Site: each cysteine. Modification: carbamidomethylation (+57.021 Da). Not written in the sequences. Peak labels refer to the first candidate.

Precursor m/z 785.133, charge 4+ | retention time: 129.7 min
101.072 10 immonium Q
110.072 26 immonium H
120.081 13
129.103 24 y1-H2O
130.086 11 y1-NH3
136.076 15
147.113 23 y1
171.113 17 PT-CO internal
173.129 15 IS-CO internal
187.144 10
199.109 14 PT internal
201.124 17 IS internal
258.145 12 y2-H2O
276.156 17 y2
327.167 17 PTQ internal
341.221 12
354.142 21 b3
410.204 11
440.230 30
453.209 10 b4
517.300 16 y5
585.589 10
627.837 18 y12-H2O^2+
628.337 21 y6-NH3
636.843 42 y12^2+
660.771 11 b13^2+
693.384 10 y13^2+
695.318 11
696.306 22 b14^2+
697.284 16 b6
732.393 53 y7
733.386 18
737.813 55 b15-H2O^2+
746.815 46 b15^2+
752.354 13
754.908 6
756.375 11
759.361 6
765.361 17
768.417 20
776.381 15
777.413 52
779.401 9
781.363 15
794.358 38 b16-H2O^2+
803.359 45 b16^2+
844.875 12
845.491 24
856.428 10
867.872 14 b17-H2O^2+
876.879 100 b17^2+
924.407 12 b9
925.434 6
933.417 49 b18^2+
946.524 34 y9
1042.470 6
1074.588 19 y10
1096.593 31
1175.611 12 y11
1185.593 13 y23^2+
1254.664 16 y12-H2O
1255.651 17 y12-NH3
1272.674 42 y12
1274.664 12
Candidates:
1) SEHVEDAGVHSGDATLM(ox)LPTQTISQGAIEK - secure
Formula: C131H213N37O50S | Explained intensity: 71% | Bonds covered: 18 of 29 | Protein: Carbamoyl-phosphate synthase [ammonia], mitochondrial (CPS1, P31327) | Order not fixed by the main ion series: S1-H3, E5-D6, G8-V9, H10-D13, T22-I23, S24-Q25, G26-I28

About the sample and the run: The sample was prepared from Homo sapiens. The sample: method: Q Exactive, LC-MS/MS. These are HCD spectra.